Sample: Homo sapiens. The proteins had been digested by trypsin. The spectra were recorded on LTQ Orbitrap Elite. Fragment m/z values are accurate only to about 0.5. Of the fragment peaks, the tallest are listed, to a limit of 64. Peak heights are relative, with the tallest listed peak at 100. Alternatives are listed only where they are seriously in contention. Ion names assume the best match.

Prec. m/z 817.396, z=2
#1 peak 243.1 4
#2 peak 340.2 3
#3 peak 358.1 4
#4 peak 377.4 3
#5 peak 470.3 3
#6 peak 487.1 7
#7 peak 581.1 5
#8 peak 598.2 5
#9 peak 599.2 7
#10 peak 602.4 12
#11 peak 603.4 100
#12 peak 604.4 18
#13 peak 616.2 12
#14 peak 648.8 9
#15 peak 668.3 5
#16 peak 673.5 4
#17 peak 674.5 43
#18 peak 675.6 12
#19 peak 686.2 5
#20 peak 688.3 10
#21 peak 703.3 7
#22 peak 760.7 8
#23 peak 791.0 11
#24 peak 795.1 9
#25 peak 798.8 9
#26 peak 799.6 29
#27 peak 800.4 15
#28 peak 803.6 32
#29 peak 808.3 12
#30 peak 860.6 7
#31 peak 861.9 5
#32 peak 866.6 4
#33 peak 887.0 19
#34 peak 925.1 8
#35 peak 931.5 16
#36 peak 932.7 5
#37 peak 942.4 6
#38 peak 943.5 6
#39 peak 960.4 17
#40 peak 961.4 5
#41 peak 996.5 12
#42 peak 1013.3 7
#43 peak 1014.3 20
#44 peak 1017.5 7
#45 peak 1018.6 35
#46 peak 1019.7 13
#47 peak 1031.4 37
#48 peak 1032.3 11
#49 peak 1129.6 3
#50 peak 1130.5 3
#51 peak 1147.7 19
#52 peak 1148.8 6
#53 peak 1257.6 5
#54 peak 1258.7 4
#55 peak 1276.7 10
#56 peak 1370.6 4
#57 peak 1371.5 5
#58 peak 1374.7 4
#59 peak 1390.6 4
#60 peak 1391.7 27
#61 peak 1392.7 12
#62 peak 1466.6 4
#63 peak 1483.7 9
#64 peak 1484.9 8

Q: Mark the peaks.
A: {"y3": 377.4, "y5": 603.4, "y6": 674.5, "y7": 803.6, "y8": 931.5, "y9": 1018.6, "y10": 1147.7, "y11": 1276.7, "y12": 1391.7, "b2": 243.1, "b3": 358.1, "b4": 487.1, "b5": 616.2, "b6": 703.3, "b8": 960.4, "b9": 1031.4, "b11": 1257.6, "b12": 1370.6, "b13": 1483.7, "y10-H2O": 1129.6, "y12-NH3": 1374.7, "b3-H2O": 340.2, "b4-NH3": 470.3, "b5-H2O": 598.2, "b5-NH3": 599.2, "b6-NH3": 686.2, "b8-H2O": 942.4, "b8-NH3": 943.5, "b9-H2O": 1013.3, "b9-NH3": 1014.3, "b13-NH3": 1466.6, "parent-H2O 2+": 808.3, "y5 isotope": 604.4, "y6 isotope": 675.6, "y8 isotope": 932.7, "b8 isotope": 961.4, "y9 isotope": 1019.7, "b9 isotope": 1032.3, "y10 isotope": 1148.8, "y12 isotope": 1392.7, "b13 isotope": 1484.9}

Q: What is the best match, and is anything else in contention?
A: NQDEESQEAPELLK[Label:2H(4)] (confidence 99%)

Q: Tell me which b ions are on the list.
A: b2, b3, b4, b5, b6, b8, b9, b11, b12 and b13.

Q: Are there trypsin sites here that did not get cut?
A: None were missed.

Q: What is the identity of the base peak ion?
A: Identity of m/z 603.4: y5 - the last 5 residues (PELLK), charge 1+.